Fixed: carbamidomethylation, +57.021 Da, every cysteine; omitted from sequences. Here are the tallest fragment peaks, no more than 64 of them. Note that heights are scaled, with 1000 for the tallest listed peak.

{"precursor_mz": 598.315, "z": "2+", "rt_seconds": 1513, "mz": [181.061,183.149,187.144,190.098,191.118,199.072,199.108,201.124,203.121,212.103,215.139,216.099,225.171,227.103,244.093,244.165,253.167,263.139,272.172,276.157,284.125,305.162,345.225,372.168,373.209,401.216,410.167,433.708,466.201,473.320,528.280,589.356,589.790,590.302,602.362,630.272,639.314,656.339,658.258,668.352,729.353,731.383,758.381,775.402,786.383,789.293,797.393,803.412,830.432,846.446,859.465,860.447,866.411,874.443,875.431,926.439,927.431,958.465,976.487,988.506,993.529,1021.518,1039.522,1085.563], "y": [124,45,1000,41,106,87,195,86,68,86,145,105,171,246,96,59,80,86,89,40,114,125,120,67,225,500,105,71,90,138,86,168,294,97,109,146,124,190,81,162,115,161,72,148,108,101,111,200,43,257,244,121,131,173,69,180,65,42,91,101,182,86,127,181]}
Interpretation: RLEEAGFAFR
Confidence: 99%
Matched intensity: 22%
Bond coverage: 8 of 9
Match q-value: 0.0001
Precursor neutral mass: 1194.615 Da
What each peak is: 668.352 y6, 797.393 y7, 926.439 y8, 1039.522 y9, 528.280 b4, 656.339 b6, 803.412 b7, 874.443 b8, 1021.518 b9, 305.162 y2-NH3, 253.167 b2-NH3, 639.314 b6-NH3, 786.383 b7-NH3, 846.446 a8

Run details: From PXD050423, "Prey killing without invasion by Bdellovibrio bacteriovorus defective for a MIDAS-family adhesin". Recorded for this sample: organism: Escherichia coli prey with Bdellovibrio bacteriovorus predator; strain: B. bacteriovorus HD100 Δbd0875 on E. coli S17-1; material: empty bdelloplasts enriched by Percoll gradient; genotype: predator deletion of bd0875 (MIDAS adhesin). The proteins had been digested by trypsin. Peptides were fragmented with HCD and the spectra were recorded on Q Exactive.